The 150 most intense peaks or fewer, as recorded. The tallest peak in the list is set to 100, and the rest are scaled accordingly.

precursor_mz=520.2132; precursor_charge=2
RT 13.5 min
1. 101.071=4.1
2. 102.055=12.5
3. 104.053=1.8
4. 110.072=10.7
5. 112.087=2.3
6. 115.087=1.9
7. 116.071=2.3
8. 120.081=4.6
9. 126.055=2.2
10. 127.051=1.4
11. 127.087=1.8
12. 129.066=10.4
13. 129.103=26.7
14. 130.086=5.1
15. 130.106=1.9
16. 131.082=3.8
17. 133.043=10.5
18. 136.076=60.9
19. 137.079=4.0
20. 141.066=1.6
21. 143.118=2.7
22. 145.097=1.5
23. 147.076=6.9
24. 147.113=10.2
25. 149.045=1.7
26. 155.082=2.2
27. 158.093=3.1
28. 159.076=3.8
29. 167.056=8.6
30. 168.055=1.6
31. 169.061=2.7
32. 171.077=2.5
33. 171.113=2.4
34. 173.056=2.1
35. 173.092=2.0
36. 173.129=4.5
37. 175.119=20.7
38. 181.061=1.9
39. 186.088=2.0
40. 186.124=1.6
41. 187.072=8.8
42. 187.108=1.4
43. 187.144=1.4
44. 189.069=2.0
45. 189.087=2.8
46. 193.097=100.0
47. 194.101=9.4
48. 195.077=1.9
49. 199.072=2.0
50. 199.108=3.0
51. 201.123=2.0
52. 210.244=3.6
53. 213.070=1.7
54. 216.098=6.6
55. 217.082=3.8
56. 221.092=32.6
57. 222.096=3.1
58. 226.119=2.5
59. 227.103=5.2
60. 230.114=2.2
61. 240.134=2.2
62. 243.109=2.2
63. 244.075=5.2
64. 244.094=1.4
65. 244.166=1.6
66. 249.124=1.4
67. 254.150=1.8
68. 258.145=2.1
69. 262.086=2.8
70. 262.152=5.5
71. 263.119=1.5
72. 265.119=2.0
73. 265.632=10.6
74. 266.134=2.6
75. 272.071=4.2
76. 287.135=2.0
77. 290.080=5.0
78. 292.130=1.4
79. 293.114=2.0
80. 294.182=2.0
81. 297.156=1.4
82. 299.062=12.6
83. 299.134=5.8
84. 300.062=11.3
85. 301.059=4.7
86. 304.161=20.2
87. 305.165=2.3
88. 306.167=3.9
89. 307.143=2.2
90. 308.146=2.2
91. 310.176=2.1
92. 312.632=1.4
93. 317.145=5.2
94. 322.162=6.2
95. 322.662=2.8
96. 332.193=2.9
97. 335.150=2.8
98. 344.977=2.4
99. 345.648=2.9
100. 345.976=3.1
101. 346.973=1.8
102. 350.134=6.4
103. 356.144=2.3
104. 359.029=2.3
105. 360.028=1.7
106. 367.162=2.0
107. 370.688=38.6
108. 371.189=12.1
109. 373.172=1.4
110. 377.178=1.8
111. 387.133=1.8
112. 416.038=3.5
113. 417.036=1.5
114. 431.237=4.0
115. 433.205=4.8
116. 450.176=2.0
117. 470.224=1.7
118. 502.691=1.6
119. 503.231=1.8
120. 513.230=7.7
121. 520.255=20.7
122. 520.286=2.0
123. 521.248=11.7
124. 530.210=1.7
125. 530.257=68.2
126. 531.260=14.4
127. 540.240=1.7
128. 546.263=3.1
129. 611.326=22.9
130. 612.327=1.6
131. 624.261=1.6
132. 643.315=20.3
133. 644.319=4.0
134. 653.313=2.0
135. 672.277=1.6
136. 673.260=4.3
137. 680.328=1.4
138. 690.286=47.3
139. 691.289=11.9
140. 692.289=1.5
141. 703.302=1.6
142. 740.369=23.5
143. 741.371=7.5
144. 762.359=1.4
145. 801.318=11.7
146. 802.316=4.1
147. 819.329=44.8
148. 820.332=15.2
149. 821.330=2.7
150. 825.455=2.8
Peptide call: GYEC(+57.02)PEER [0.99]
Modifications: carbamidomethylation on C4
Monoisotopic mass: 1038.4077 Da
Precursor error: +4.0 ppm
Explained intensity: 54%
Neutral mass: 1038.412 Da
Stretches of unproven order: G1-Y2
Labelled peaks: 175.119 = y1; 304.161 = y2; 433.205 = y3; 530.257 = y4; 265.632 = y4++; 690.286 = y5; 345.648 = y5++; 819.329 = y6; 221.092 = b2; 350.134 = b3; 158.093 = y1-NH3; 287.135 = y2-NH3; 513.230 = y4-NH3; 672.277 = y5-H2O; 673.260 = y5-NH3; 801.318 = y6-H2O; 193.097 = a2; 199.108 = internal PE-CO; 227.103 = internal PE; 262.086 = internal EC(+57.02)-CO; 265.119 = internal YE-CO; 272.071 = internal EC(+57.02)-H2O; 290.080 = internal EC(+57.02); 293.114 = internal YE; 356.144 = internal PEE; 387.133 = internal EC(+57.02)P; 102.055 = immonium E; 112.087 = immonium R-NH3; 133.043 = immonium C(cam); 136.076 = immonium Y; 137.079 = immonium Y iso1; 194.101 = a2 iso1; 222.096 = b2 iso1; 266.134 = y4++ iso1; 305.165 = y2 iso1; 531.260 = y4 iso1; 691.289 = y5 iso1; 692.289 = y5 iso2; 802.316 = y6-H2O iso1; 820.332 = y6 iso1; 821.330 = y6 iso2

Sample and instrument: organism=Actinia fragacea. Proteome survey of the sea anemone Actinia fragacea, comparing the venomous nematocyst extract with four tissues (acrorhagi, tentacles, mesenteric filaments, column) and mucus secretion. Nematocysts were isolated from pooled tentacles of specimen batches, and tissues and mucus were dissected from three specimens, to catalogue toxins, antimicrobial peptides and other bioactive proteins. Proteins were digested with trypsin. Data were collected with HCD fragmentation on Q Exactive HF.